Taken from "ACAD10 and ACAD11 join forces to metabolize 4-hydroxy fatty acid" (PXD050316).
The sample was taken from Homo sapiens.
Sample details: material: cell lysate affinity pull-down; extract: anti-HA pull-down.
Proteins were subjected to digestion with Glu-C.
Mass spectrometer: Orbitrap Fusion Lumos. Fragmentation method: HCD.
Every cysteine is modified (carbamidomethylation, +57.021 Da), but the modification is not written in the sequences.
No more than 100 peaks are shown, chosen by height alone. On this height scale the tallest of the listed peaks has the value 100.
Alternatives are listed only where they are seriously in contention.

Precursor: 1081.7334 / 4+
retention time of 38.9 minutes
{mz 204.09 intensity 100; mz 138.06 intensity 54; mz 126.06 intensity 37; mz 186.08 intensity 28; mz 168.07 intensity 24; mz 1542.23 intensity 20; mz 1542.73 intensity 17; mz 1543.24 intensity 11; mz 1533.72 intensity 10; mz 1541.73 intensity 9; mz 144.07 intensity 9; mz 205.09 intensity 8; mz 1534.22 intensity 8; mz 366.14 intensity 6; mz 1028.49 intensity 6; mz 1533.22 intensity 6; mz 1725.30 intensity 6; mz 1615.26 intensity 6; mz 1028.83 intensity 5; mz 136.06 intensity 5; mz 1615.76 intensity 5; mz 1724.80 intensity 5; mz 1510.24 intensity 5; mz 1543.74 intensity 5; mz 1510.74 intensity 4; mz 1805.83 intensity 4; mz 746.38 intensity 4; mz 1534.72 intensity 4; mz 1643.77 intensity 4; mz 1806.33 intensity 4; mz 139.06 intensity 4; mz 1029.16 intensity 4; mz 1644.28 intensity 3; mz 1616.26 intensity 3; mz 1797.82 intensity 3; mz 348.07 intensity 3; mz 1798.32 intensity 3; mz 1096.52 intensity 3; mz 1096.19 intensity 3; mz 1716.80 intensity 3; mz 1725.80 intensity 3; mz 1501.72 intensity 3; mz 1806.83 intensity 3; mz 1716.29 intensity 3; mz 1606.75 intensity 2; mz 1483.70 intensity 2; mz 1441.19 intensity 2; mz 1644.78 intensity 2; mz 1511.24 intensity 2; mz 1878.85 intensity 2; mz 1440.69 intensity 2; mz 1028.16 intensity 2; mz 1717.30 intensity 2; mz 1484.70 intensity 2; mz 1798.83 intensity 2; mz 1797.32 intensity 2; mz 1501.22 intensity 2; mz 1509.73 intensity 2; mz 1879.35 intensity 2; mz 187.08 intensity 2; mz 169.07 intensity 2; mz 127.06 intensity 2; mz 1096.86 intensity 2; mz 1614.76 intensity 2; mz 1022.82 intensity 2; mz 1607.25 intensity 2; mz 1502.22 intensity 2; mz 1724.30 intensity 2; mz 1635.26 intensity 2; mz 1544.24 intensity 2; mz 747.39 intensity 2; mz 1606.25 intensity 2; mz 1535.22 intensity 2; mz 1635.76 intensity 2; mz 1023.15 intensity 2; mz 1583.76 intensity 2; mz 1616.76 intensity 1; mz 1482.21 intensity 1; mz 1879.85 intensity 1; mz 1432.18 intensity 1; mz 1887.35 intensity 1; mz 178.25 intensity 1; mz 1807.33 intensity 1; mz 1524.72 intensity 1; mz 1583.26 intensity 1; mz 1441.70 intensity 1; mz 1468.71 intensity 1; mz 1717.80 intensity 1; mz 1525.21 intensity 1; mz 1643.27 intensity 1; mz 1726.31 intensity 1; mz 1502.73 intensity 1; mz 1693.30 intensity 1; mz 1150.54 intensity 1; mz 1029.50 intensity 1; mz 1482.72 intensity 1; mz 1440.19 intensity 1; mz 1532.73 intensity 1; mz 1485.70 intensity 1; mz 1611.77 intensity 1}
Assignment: unassigned